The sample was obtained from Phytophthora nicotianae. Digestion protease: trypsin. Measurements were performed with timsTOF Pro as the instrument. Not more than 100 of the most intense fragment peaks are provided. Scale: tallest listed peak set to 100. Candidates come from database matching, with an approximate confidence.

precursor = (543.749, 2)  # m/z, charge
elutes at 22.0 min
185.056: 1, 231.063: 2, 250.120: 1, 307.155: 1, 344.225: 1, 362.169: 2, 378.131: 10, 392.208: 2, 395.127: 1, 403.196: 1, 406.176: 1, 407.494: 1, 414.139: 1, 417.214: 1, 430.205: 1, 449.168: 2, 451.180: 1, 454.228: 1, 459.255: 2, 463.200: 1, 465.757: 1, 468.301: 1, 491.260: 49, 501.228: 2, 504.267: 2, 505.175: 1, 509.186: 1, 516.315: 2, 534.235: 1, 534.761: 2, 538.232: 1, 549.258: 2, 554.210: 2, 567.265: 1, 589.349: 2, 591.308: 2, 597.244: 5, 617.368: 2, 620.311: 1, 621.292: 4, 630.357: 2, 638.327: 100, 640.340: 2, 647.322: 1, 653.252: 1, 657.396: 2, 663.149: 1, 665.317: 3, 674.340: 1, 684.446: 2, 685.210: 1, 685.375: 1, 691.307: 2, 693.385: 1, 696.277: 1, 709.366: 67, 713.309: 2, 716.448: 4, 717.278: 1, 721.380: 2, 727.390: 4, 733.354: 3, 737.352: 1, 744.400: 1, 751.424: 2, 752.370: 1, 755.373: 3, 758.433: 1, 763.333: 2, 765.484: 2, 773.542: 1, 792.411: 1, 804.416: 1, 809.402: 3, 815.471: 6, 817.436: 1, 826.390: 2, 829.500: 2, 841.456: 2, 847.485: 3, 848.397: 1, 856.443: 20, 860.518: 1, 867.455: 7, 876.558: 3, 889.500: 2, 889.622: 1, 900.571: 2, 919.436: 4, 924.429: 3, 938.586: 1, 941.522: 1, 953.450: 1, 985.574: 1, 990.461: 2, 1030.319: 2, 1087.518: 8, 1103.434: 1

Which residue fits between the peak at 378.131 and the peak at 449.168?
Gap of 71.037 observed, consistent with residue mass 71.037 for alanine (A).

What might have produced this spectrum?
- DDFAFGSATR (prob. 99%)

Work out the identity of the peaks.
{"y6": 638.327, "y7": 709.366, "y5": 491.260, "y8": 856.443, "b3": 378.131, "b2": 231.063, "b4": 449.168, "y4-NH3": 417.214, "b6": 653.252, "y6-H2O": 620.311, "y9-H2O": 953.450}

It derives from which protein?
Transmembrane protein 222 (L917_08128, W2L8J3), residues 97 to 106; number of other genes with the same peptide: 4.